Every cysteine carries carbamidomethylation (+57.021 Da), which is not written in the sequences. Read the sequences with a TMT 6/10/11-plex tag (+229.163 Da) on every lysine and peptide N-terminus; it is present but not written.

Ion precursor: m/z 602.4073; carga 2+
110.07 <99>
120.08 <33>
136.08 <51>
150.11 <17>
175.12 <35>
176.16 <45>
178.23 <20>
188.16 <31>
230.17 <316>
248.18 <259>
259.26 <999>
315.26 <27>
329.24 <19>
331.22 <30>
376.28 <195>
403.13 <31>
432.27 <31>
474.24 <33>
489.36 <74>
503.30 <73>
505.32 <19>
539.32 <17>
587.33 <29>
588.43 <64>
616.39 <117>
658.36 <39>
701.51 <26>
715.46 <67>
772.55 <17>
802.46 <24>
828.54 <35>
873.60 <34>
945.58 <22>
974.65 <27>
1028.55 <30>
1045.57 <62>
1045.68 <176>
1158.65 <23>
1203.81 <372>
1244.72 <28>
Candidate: TTAIVLK
Match confidence: 99%
Mods: only the fixed ones | Intensity explained: 40% | Bond coverage: 6 of 6 | From protein: UPF0699 transmembrane protein YdbT (ydbT, P96616) | Protein positions: 428-434 | Taxon: Bacillus subtilis | Residues whose order the peaks leave open: none
Annotation:
110.07 <99> "n/a"
120.08 <33> "n/a"
136.08 <51> "n/a"
150.11 <17> "n/a"
175.12 <35> "n/a"
176.16 <45> "n/a"
178.23 <20> "n/a"
188.16 <31> "n/a"
230.17 <316> "tag ion"
248.18 <259> "n/a"
259.26 <999> "n/a"
315.26 <27> "n/a"
329.24 <19> "n/a"
331.22 <30> "b1"
376.28 <195> "y1"
403.13 <31> "n/a"
432.27 <31> "b2"
474.24 <33> "n/a"
489.36 <74> "y2"
503.30 <73> "b3"
505.32 <19> "n/a"
539.32 <17> "n/a"
587.33 <29> "n/a"
588.43 <64> "y3"
616.39 <117> "b4"
658.36 <39> "n/a"
701.51 <26> "y4"
715.46 <67> "b5"
772.55 <17> "y5"
802.46 <24> "n/a"
828.54 <35> "b6"
873.60 <34> "y6"
945.58 <22> "n/a"
974.65 <27> "n/a"
1028.55 <30> "n/a"
1045.57 <62> "n/a"
1045.68 <176> "n/a"
1158.65 <23> "n/a"
1203.81 <372> "p"
1244.72 <28> "n/a"

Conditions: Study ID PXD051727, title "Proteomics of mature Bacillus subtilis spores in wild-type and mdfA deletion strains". Species: Bacillus subtilis PY79. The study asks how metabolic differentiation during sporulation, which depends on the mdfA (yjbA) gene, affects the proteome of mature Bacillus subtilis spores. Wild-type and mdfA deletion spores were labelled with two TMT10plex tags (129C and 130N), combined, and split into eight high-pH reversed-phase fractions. Sample details: strain: PY79; material: mature spores; extract: high pH reversed-phase peptide fraction; fraction: 6. Digestion protease: trypsin. The spectra were recorded on Orbitrap Fusion.